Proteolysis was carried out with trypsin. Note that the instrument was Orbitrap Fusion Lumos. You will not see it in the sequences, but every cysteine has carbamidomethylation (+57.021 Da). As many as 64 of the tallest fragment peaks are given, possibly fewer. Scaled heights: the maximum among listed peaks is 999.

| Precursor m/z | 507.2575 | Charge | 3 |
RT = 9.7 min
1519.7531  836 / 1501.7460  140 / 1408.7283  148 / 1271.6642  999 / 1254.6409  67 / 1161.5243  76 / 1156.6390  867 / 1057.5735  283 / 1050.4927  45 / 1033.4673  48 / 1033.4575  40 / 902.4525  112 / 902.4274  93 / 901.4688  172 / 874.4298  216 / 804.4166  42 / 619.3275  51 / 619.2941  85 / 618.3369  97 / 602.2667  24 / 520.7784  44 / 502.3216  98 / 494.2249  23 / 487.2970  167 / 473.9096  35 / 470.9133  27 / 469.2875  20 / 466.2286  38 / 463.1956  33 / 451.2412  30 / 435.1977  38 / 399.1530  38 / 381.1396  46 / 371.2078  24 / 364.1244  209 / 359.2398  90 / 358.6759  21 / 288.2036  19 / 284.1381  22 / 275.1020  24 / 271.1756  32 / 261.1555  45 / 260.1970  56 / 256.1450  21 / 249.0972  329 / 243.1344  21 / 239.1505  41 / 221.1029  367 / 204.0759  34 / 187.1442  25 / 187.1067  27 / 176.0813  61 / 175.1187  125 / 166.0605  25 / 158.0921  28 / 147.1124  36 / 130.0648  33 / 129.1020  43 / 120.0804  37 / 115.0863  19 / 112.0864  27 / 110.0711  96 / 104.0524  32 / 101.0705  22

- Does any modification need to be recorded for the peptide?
  Yes. Modification entry: cyclisation to pyroglutamate on the N-terminus.

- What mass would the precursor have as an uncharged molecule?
  Neutral mass: 1518.751 Da; formula: (m/z − 1.00728) × 3.

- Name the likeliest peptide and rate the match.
  (pyro)-QHDVRPWMQALR (confident, 99%)

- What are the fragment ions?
  y1 +R = 175.1187; y2 +L = 288.2036; y3 +A = 359.2398; y4 +Q = 487.2970; y5 +M = 618.3369; y6 +W = 804.4166; y7 +P = 901.4688; y7 2+ = 451.2412; y8 +R = 1057.5735; y9 +V = 1156.6390; y10 +D = 1271.6642; y11 +H = 1408.7283; b2 +(pyro)-QH = 249.0972; b3 +D = 364.1244; b4 +V = 463.1956; b5 +R = 619.2941; b6 2+ +P = 358.6759; b7 +W = 902.4274; b8 +M = 1033.4673; b9 +Q = 1161.5243; y1-NH3 = 158.0921; y2-NH3 = 271.1756; y4-H2O = 469.2875; y8-NH3 2+ = 520.7784; y10-NH3 = 1254.6409; b5-NH3 = 602.2667; a2 = 221.1029; a4 = 435.1977; a7 = 874.4298; precursor = 1519.7531; PW-CO internal = 256.1450; PW internal = 284.1381; imm. Q = 101.0705; imm. M = 104.0524; imm. H = 110.0711; imm. R-NH3 = 112.0864